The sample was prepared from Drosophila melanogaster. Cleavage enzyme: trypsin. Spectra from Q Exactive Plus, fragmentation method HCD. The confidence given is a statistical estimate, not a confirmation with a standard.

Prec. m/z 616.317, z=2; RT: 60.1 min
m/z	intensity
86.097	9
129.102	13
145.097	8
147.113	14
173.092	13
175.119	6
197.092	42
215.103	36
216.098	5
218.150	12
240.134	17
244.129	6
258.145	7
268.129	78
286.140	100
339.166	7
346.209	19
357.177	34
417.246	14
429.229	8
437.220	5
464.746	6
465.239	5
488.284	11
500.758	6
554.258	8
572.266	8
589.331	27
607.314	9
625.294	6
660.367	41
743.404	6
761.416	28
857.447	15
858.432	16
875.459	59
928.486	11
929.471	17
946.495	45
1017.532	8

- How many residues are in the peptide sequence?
  Peptide length = 14 residues.

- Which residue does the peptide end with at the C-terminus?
  K = lysine.

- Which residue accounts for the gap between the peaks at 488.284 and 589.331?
  The gap comes to 101.047. The residue that fits is threonine (T), residue mass 101.048.

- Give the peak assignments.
  y1 +K at 147.113 | y2 +A at 218.150 | y4 +GA at 346.209 | y5 +A at 417.246 | y6 +A at 488.284 | y7 +T at 589.331 | y8 +A at 660.367 | y9 +T at 761.416 | y10 +N at 875.459 | y11 +A at 946.495 | y12 +A at 1017.532 | b2 +[+42.0106]-AT at 215.103 | b3 +A at 286.140 | b4 +A at 357.177 | b6 +NT at 572.266 | y1-H2O at 129.102 | y9-H2O at 743.404 | y10-H2O at 857.447 | y10-NH3 at 858.432 | y10-H2O++ at 429.229 | y11-H2O at 928.486 | y11-NH3 at 929.471 | y11-H2O++ at 464.746 | y11-NH3++ at 465.239 | y12-NH3++ at 500.758 | b2-H2O at 197.092 | b3-H2O at 268.129 | b4-H2O at 339.166 | b6-H2O at 554.258 | b7-H2O at 625.294 | a3 at 258.145 | p-H2O++ at 607.314 | int TA-CO at 145.097 | int TA at 173.092 | int NT at 216.098 | int TAA at 244.129

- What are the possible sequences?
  {"[+42.0106]-ATAANTATAAGAAK": "confident"}

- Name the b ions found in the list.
  b2, b3, b4 and b6.

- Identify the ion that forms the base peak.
  You are looking at b3 at m/z 286.140, which corresponds to the first 3 residues (ATA), charge 1+.

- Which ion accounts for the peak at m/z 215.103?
  Peak at m/z 215.103, assigned b2: the first 2 residues (AT), charge 1+.